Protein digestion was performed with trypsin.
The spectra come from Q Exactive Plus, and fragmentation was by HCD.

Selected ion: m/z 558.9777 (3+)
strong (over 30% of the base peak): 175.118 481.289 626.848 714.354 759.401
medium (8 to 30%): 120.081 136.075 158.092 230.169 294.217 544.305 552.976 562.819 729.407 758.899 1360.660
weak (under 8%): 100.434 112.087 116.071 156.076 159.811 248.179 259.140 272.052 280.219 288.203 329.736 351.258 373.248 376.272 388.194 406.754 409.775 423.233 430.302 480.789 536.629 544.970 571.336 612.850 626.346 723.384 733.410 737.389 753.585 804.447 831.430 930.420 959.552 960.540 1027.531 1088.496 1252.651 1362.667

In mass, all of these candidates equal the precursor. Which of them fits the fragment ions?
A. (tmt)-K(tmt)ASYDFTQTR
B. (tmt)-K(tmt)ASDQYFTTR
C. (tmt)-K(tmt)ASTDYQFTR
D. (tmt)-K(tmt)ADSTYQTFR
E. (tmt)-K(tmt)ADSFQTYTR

C. In terms of matched b and y ions, the counts are 6 for A, 6 for B, 11 for C, 9 for D and 4 for E.

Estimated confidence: 0.99
Marked peaks: y(1) = 175.118 | y(3) = 423.233 | y(5) = 714.354 | y(7) = 930.420 | y(9) = 1088.496 | b(1)^2+ = 294.217 | b(2)^2+ = 329.736 | b(3)^2+ = 373.248 | b(5)^2+ = 481.289 | b(6)^2+ = 562.819 | b(7)^2+ = 626.848 | y(1)-NH3 = 158.092 | y(2)-NH3 = 259.140 | p-H2O^3+ = 552.976 | imm R-NH3 = 112.087 | imm F = 120.081 | imm Y = 136.075 | intact tag = 230.169